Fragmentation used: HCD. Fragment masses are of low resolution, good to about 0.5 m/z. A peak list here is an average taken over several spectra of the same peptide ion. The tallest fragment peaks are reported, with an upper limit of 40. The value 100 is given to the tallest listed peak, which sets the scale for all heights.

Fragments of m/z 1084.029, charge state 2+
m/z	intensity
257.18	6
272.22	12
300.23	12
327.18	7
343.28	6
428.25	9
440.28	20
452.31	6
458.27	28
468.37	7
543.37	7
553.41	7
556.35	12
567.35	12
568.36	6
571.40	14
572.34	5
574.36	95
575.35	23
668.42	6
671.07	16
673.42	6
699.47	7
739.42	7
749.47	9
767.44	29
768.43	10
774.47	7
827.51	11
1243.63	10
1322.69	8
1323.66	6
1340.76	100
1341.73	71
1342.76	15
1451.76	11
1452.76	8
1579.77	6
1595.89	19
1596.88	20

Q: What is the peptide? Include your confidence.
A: SAIADIQQPPEQDTVPGSGEK
Conf.: high, 99%

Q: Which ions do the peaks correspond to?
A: 272.22 is b(3), 343.28 is b(4), 440.28 is b(5)-H2O, 458.27 is b(5), 543.37 is a(6), 553.41 is b(6)-H2O, 556.35 is y(6)-H2O, 571.40 is b(6), 572.34 is b(6) 13C, 574.36 is y(6), 575.35 is y(6) 13C, 671.07 is y(13)++, 673.42 is y(7), 699.47 is b(7), 774.47 is y(8), 827.51 is b(8), 1243.63 is y(12), 1322.69 is y(13)-H2O, 1340.76 is y(13), 1341.73 is y(13) 13C, 1451.76 is y(14)-NH3, 1452.76 is y(14)-NH3 13C, 1579.77 is y(15)-NH3

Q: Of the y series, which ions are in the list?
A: y6, y7, y8, y12 and y13.